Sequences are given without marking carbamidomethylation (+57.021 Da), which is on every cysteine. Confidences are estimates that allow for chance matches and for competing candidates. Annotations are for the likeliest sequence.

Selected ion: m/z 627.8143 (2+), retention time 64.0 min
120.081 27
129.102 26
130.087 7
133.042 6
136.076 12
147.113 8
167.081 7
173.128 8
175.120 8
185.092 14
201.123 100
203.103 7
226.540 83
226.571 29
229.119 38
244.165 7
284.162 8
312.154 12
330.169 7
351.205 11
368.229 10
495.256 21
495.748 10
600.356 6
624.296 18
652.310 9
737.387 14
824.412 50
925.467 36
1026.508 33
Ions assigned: 147.113: y1, 351.205: y3, 495.256: y5, 624.296: y6, 737.387: y7, 824.412: y8, 925.467: y9, 1026.508: y10, 229.119: b2, 330.169: b3, 129.102: y1-H2O, 130.087: y1-NH3, 312.154: b3-H2O, 201.123: a2, 185.092: internal TT-H2O, 203.103: internal TT, 120.081: F immonium
Assignment: DLTTSLEGSGFK
Reliability: 99%
Mods: none; Formula: C54H87N13O21; Calculated mass: 1253.6139 Da; Mass error: +0.1 ppm; Explained intensity: 68%; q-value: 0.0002; Protein match: Alcohol dehydrogenase iron-type/glycerol dehydrogenase GldA domain-containing protein (FOMPIDRAFT_1024639, S8FJF4); Location: 54-65; Precursor neutral mass: 1253.614 Da

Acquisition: Sample organism: Fomitopsis pinicola. Proteins run briefly into SDS-PAGE, excised as a single band, trypsin digested; peptides analysed by LC-MS/MS on an Orbitrap (Q-Exactive HF / Exploris 480). Enzyme: trypsin. Analysis was carried out on Orbitrap Exploris 480.